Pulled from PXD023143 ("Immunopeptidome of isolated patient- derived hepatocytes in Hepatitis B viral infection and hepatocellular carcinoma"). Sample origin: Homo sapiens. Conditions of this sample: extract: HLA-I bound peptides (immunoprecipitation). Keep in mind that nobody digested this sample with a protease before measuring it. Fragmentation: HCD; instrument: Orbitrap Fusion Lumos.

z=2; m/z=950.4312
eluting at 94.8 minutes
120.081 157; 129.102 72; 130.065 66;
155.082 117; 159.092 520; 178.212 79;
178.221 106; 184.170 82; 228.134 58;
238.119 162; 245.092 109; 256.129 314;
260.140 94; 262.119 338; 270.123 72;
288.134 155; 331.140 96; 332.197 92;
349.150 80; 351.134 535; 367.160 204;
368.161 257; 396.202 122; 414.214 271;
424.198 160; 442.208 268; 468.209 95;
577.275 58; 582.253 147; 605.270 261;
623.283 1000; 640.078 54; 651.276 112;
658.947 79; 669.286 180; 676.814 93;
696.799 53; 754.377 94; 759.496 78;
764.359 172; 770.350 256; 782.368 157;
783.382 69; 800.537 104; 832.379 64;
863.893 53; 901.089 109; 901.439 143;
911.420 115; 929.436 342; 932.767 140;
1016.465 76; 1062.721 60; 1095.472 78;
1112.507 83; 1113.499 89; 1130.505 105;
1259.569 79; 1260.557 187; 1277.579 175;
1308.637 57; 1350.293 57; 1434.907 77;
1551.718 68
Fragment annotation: y2 (368.161), y5 (623.283), y6 (770.350), y14 (1551.718), b2 (262.119), b3 (349.150), b11 (1130.505), b12 (1277.579), y5-H2O (605.270), b2-NH3 (245.092), b3-H2O (331.140), b11-H2O (1112.507), b12-H2O (1259.569), b12-NH3 (1260.557), int. PGT-H2O (238.119), int. PGT (256.129), int. PPGD (367.160), int. PGTW (442.208), int. PPGDT (468.209), int. PPGDTN (582.253), immonium F (120.081), immonium W (159.092)
Sequence: NFSPPGDTNSLFPGTWY
Certainty: 90%
PTMs: none; Calculated monoisotopic mass: 1898.8475 Da; Precursor error: +0.2 ppm; Explained intensity: 51%; Backbone bonds with an ion: 5 of 16; Protein's organism: Homo sapiens